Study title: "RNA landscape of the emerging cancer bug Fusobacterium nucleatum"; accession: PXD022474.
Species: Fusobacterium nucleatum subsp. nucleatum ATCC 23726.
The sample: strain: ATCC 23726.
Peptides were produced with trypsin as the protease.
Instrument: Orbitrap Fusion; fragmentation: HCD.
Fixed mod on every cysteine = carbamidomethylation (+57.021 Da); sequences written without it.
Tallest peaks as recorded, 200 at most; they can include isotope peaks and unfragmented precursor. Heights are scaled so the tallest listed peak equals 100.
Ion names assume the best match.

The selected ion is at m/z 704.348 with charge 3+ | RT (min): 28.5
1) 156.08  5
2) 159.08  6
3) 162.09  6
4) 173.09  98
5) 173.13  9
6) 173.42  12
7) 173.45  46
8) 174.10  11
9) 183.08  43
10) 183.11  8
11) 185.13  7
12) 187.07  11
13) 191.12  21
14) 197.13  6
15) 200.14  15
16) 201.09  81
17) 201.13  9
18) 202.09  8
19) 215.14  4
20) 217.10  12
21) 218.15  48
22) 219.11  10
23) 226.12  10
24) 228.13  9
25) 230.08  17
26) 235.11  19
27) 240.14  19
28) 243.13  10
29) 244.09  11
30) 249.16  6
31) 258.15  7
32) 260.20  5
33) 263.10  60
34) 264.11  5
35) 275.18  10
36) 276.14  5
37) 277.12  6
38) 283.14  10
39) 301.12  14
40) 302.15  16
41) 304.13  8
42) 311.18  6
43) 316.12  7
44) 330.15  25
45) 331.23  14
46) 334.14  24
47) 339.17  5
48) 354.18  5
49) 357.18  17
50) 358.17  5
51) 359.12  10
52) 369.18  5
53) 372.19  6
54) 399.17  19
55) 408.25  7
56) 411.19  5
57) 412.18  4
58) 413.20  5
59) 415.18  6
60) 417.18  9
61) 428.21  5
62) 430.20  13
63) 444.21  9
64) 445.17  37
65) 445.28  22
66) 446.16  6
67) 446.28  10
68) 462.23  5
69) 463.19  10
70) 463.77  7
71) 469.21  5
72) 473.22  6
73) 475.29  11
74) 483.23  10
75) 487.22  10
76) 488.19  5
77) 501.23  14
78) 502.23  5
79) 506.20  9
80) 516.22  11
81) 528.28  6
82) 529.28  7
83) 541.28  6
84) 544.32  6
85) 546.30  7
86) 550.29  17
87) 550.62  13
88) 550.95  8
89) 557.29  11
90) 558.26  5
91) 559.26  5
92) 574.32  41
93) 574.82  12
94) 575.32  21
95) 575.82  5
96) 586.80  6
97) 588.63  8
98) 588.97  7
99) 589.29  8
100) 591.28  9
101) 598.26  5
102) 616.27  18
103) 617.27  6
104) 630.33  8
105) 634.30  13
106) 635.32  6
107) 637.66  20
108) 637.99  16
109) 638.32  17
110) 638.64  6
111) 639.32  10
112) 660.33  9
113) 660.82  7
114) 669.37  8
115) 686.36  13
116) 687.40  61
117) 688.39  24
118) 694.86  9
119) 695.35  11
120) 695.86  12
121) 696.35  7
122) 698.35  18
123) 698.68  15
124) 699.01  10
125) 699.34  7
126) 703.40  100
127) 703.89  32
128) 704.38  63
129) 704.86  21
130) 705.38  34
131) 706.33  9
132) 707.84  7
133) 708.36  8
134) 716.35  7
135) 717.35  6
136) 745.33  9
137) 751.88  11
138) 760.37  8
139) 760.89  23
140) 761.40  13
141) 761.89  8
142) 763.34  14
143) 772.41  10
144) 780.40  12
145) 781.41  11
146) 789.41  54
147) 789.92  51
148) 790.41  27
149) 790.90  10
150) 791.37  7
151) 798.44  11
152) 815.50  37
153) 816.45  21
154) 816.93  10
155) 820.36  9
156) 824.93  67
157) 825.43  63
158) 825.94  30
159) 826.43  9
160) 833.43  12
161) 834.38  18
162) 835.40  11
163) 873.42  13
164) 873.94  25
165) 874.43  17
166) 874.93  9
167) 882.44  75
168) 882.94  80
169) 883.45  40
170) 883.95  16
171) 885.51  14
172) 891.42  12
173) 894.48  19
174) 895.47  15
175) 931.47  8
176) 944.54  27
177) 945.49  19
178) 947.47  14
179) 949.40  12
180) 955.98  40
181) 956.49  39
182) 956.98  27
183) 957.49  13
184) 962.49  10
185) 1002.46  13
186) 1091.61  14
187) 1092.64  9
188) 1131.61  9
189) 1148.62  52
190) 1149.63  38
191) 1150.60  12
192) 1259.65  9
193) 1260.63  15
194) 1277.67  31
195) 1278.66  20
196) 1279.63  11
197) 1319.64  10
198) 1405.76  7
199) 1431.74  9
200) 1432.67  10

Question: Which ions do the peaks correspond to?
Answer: 218.15: y2 +AK | 331.23: y3 +L | 445.28: y4 +N | 574.32: y5 +E | 687.40: y6 +L | 815.50: y7 +K | 408.25: y7++ | 944.54: y8 +E | 1091.61: y9 +F | 1148.62: y10 +G | 1277.67: y11 +E | 1405.76: y12 +K | 760.89: y13++ +D | 789.41: y14++ +G | 824.93: y15++ +A | 882.44: y16++ +D | 588.63: y16+++ | 955.98: y17++ +F | 637.66: y17+++ | 201.09: b2 +EA | 463.19: b4 +FD | 200.14: y2-H2O | 201.13: y2-NH3 | 557.29: y5-NH3 | 463.77: y8-H2O++ | 1131.61: y10-NH3 | 1259.65: y11-H2O | 630.33: y11-H2O++ | 694.86: y12-NH3++ | 780.40: y14-H2O++ | 873.94: y16-NH3++ | 947.47: y17-NH3++ | 183.08: b2-H2O | 330.15: b3-H2O | 445.17: b4-H2O | 173.09: a2 | 698.35: p-H2O+++ | 159.08: int(DA-CO) | 185.13: int(LA) | 187.07: int(DA) | 191.12: int(AF-CO) | 215.14: int(LE-CO) | 219.11: int(AF) | 228.13: int(NL) | 235.11: int(FD-CO) | 240.14: int(KE-H2O) | 243.13: int(LE) | 258.15: int(KE) | 263.10: int(FD) | 277.12: int(FE) | 334.14: int(AFD) | 339.17: int(LEN-H2O) | 357.18: int(LEN) | 359.12: int(DAGD) | 372.19: int(AGDK) | 428.21: int(ENLA) | 202.09: b2 isotope | 264.11: int(FD) isotope | 575.32: y5 isotope | 588.97: y16+++ isotope | 637.99: y17+++ isotope | 698.68: p-H2O+++ isotope | 699.01: p-H2O+++ 2nd isotope | 761.40: y13++ isotope | 761.89: y13++ 2nd isotope | 789.92: y14++ isotope | 790.41: y14++ 2nd isotope | 825.43: y15++ isotope | 874.43: y16-NH3++ isotope | 874.93: y16-NH3++ 2nd isotope | 882.94: y16++ isotope | 883.45: y16++ 2nd isotope | 883.95: y16++ 3rd isotope | 956.49: y17++ isotope | 956.98: y17++ 2nd isotope | 957.49: y17++ 3rd isotope | 1149.63: y10 isotope | 1278.66: y11 isotope

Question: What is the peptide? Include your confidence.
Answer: EAFDAGDKEGFEKLENLAK (99%)